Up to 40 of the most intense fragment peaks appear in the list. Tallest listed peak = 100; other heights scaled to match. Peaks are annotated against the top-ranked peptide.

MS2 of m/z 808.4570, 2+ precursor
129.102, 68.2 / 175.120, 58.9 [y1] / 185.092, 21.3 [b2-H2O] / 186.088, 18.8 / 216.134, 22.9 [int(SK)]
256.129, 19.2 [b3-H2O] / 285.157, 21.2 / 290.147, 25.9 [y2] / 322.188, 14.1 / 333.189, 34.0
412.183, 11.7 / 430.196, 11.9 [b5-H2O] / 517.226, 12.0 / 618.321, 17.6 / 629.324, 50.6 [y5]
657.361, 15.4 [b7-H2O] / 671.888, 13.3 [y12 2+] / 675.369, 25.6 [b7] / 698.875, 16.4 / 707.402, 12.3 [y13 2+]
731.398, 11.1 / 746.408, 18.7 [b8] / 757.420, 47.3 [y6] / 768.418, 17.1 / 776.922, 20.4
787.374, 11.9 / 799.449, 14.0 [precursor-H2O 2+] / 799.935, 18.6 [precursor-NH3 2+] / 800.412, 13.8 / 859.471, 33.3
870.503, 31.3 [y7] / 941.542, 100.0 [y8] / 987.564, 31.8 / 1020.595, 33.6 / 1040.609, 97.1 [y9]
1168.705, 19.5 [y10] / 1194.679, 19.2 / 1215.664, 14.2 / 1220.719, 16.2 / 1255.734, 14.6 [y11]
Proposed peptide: TTASSKVAIKPLEDR
Confidence: secure
Mods: none
Elemental formula: C69H122N20O24
Precursor mass error: +3.3 ppm
Share of listed intensity explained: 59%
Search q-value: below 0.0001
Protein's organism: Streptomyces peucetius
Residues whose order the peaks leave open: P11-E13

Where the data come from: The sample comes from Streptomyces peucetius subsp. caesius. Digestion of the proteins employed trypsin. Precursors were fragmented using HCD; instrument: Q Exactive HF.